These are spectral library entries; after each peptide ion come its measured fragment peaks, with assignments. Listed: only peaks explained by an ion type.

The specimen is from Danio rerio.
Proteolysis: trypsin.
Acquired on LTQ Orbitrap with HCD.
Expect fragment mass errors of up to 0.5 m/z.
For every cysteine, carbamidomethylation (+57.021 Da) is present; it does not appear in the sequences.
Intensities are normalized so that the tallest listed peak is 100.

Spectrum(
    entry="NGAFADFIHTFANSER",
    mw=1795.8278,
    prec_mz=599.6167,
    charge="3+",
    ms2=[
    (171.9,46,"b2"),
    (175.1,28,"y1"),
    (225.2,23,"b3-18"),
    (243.1,46,"b3"),
    (391.1,14,"y3"),
    (481.2,17,"y8(2+)"),
    (537.9,17,"b10(2+) or y9(2+)"),
    (576.3,38,"y5 or b6"),
    (704.7,29,"y12(2+)"),
    (705.4,12,"y6-18 or b7-18"),
    (723.6,44,"y6"),
    (806.4,10,"y7-18"),
    (824.4,100,"y7"),
    (825.4,57,"y7 M+1"),
    (961.4,100,"y8"),
    (962.6,35,"y8 M+1"),
    (1221.7,32,"y10 or b11"),
    (1407.8,14,"y12")
]
)
Estimated confidence: firm

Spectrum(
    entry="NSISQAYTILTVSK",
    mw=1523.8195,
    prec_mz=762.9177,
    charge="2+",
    ms2=[
    (129.1,18,"y1-18"),
    (202.1,51,"b2"),
    (234.2,18,"y2"),
    (287.1,14,"a3"),
    (297.2,42,"b3-18"),
    (315.2,43,"b3"),
    (434.4,21,"y4"),
    (547.3,37,"y5"),
    (660.5,21,"y6"),
    (754.3,32,"precursor-18(2+)"),
    (924.5,33,"y8"),
    (925.4,20,"y8 M+1"),
    (995.7,39,"y9"),
    (1123.5,23,"y10"),
    (1193.6,11,"y11-17"),
    (1210.6,100,"y11"),
    (1211.7,46,"y11 M+1"),
    (1306.7,15,"y12-17"),
    (1323.6,17,"y12")
]
)
Estimated confidence: firm

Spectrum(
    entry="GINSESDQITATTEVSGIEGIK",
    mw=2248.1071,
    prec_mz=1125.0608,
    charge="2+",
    ms2=[
    (171.1,22,"b2"),
    (285.3,26,"b3"),
    (354.2,17,"b4-18"),
    (446.1,15,"y4"),
    (483.3,21,"b5-18"),
    (616.3,35,"y6"),
    (703.3,81,"b7 or y7"),
    (813.4,15,"b8-18"),
    (831.4,23,"b8"),
    (1032.7,27,"y10"),
    (1096.5,13,"y21(2+)"),
    (1116.3,14,"precursor-18(2+)"),
    (1133.6,33,"y11"),
    (1204.7,25,"y12"),
    (1205.6,24,"y12 M+1"),
    (1305.7,100,"y13"),
    (1306.6,42,"y13 M+1"),
    (1418.7,20,"y14"),
    (1748.8,15,"y17")
]
)
Estimated confidence: firm

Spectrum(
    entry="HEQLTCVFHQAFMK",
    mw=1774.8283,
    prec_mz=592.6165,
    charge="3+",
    ms2=[
    (129.0,90,"y1-18"),
    (147.0,52,"y1"),
    (239.1,100,"a2"),
    (267.1,93,"b2"),
    (377.0,41,"b3-18"),
    (395.1,28,"b3"),
    (609.3,24,"b5"),
    (624.2,37,"y5"),
    (676.3,39,"b11(2+)"),
    (868.4,32,"b7"),
    (869.4,10,"b7 M+1"),
    (908.4,16,"y7"),
    (1015.3,53,"b8"),
    (1016.2,15,"b8 M+1"),
    (1152.5,11,"b9")
]
)
Estimated confidence: firm

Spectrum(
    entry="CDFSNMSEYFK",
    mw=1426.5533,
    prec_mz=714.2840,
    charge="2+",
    ms2=[
    (133.2,22,"a1"),
    (136.1,19,"imm(Y)"),
    (147.2,21,"y1"),
    (248.1,16,"a2"),
    (276.1,94,"b2"),
    (294.1,23,"y2"),
    (395.2,14,"a3"),
    (423.2,32,"b3"),
    (457.2,24,"y3"),
    (492.2,20,"b4-18"),
    (586.1,23,"y4"),
    (673.4,36,"y5"),
    (705.1,32,"precursor-18(2+)"),
    (804.3,34,"y6"),
    (918.3,29,"y7"),
    (919.3,9,"y7 M+1"),
    (1005.4,100,"y8"),
    (1006.5,33,"y8 M+1"),
    (1152.5,66,"y9"),
    (1153.5,25,"y9 M+1"),
    (1267.5,22,"y10"),
    (1268.5,16,"y10 M+1")
]
)
Estimated confidence: firm